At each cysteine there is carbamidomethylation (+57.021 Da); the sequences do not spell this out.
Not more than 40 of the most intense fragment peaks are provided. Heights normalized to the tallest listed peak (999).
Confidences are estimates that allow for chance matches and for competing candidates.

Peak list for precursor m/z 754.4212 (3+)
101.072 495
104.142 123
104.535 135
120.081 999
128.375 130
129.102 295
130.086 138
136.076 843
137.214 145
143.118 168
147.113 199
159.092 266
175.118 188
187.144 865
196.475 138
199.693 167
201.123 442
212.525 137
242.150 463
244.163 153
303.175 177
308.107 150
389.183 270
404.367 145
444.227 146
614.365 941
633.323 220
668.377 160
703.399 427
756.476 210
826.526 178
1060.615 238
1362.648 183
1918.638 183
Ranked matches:
1. LQQLEMLPTFPHAPAVSLLR (90%)
Mods: none
Chemical formula: C104H169N27O27S
Explained intensity: 30%
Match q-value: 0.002
Protein match: Uncharacterized protein (Tb07.21H15.460, Q57XR8)
Observed mass: 2260.242 Da
Order not shown by the fragments: L1-Q2, Q3-L7, P8-F10, P11-H12, A13-L19
Peak identities: 101.072: imm(Q), 120.081: imm(F), 175.118: y1, 242.150: b2, 703.399: y13++, 826.526: y8, 1060.615: y10

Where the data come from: Source organism: Trypanosoma brucei. Recorded for this sample: material: cells; time: bloodstream form. The digesting enzyme was trypsin. Data were collected on Q Exactive. The peak lists were processed by MaxQuant, which moves fragments of known charge to their 1+ m/z.